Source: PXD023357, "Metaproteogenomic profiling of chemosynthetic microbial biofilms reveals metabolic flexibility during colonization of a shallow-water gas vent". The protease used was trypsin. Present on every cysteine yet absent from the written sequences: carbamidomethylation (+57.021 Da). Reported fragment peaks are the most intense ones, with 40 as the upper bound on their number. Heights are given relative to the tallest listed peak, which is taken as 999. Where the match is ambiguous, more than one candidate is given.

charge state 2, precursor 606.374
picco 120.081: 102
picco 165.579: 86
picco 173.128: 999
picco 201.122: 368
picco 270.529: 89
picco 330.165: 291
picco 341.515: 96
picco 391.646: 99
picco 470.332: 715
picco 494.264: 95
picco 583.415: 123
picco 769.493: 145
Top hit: SIELWLPLLK
Conf.: almost certain, 99%
Not ruled out: nothing close
Calculated mass: 1210.7325 Da | Explained intensity: 82% | Backbone bonds with an ion: 5 of 9 | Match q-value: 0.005
Peaks accounted for: 173.128 is a2; 470.332 is y4; 201.122 is b2; 330.165 is b3; 769.493 is y6; 583.415 is y5